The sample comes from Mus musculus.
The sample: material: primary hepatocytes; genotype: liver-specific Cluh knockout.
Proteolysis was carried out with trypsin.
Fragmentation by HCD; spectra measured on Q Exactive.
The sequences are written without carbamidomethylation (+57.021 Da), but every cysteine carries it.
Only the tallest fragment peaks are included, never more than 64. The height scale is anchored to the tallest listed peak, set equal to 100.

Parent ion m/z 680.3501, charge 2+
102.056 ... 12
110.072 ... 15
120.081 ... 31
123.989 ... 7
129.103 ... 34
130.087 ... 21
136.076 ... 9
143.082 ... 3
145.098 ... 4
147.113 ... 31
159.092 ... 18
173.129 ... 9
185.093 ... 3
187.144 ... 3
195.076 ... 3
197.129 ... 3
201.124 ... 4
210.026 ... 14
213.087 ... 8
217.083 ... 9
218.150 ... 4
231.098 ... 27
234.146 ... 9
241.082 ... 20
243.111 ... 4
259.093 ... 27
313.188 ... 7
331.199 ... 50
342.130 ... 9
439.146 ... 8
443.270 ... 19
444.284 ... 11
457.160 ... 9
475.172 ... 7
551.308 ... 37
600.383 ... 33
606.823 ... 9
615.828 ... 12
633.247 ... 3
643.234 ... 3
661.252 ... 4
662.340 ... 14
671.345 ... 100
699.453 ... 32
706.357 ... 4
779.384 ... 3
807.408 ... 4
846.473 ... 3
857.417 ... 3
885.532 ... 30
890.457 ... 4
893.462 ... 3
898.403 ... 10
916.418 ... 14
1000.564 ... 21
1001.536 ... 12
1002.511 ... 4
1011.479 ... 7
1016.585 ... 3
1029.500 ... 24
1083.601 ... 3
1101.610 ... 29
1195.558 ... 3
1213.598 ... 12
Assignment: EETDWVRLPSK
Conf.: very strong, 99%
Modified residues: none | Chemical formula: C60H94N16O20 | Error: +1.9 ppm | Bonds covered: 10 of 10 | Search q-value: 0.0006 | Protein: Protein canopy homolog 3 (Cnpy3, Q9DAU1) | Organism: Mus musculus | Precursor neutral mass: 1358.686 Da
Peak annotations:
102.056,a(1)
129.103,y(1)-H2O
130.087,y(1)-NH3
147.113,y(1)
159.092,imm W
185.093,internal PS
217.083,internal TD
231.098,a(2)
234.146,y(2)
241.082,b(2)-H2O
259.093,b(2)
313.188,y(3)-H2O
331.199,y(3)
342.130,b(3)-H2O
443.270,y(7)^2
444.284,y(4)
457.160,b(4)-H2O
475.172,b(4)
551.308,y(9)^2
600.383,y(5)
606.823,y(10)-H2O^2
615.828,y(10)^2
643.234,b(5)-H2O
661.252,b(5)
671.345,prec-H2O^2
699.453,y(6)
885.532,y(7)
898.403,b(7)-H2O
916.418,b(7)
1000.564,y(8)
1029.500,b(8)
1083.601,y(9)-H2O
1101.610,y(9)
1213.598,b(10)